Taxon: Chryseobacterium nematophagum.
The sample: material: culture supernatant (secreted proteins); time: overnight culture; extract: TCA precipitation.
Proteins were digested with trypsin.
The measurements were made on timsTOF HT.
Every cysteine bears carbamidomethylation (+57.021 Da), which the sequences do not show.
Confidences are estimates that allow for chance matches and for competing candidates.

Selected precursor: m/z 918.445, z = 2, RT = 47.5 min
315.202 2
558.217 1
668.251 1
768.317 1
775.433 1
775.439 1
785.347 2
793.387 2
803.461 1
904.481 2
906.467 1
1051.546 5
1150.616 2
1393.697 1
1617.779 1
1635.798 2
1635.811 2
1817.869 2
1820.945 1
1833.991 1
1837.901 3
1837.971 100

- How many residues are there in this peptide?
  Its length is 16 residues.

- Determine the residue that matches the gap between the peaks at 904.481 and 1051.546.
  The separation is 147.065, consistent with phenylalanine (F) at residue mass 147.068.

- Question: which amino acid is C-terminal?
  It is lysine (K).

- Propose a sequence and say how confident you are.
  {"AENQDQVFEFEAIAPK": 0.99}

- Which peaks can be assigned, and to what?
  315.202 [y3], 558.217 [b5], 768.317 [b7-NH3], 775.433 [y7], 785.347 [b7], 904.481 [y8], 1051.546 [y9], 1150.616 [y10], 1393.697 [y12], 1617.779 [y14-H2O], 1635.798 [y14]

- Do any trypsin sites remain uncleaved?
  No, none.